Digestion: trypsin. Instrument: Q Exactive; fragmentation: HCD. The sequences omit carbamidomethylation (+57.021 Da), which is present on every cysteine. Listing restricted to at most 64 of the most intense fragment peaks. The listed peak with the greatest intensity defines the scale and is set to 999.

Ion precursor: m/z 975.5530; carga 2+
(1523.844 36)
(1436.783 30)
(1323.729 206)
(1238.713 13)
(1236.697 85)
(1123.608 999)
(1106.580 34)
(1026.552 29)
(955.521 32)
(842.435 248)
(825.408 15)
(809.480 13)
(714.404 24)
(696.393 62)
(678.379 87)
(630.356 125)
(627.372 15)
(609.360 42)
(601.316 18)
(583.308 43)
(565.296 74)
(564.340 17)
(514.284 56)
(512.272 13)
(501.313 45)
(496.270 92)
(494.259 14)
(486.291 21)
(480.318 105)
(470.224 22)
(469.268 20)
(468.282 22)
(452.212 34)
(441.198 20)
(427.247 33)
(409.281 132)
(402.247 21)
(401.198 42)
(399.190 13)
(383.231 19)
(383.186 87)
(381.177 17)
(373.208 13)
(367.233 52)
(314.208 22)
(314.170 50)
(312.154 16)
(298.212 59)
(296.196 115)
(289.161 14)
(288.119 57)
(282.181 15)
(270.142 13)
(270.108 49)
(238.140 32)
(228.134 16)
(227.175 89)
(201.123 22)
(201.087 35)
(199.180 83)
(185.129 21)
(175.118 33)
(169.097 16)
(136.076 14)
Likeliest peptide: IIAESISLPAIPDEVLNR
Reliability: 99%
PTMs: none; Chemical formula: C87H148N22O28; Theoretical neutral mass: 1949.0833 Da; Precursor error: +4.2 ppm; Matched intensity: 76%; Bond coverage: 15 of 17; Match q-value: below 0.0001
What each peak is: internal-PA (169.097) | y1+ (175.118) | internal-IA (185.129) | a2+ (199.180) | internal-AE (201.087) | internal-SI (201.123) | b2+ (227.175) | internal-LN (228.134) | internal-AES-H2O (270.108) | internal-LPA (282.181) | internal-AES (288.119) | y2+ (289.161) | internal-ISL-H2O (296.196) | b3+ (298.212) | internal-IAE (314.170) | internal-ISL (314.208) | y3+ (402.247) | b4+ (427.247) | internal-PDEV (441.198) | a5+ (486.291) | internal-PAIPD (494.259) | b5-H2O+ (496.270) | y4+ (501.313) | b5+ (514.284) | b6-H2O+ (609.360) | b6+ (627.372) | y5+ (630.356) | b7-H2O+ (696.393) | b7+ (714.404) | b8-H2O+ (809.480) | y7-NH3+ (825.408) | y7+ (842.435) | y8+ (955.521) | y9+ (1026.552) | y10-NH3+ (1106.580) | y10+ (1123.608) | y11+ (1236.697) | y12+ (1323.729) | y14+ (1523.844)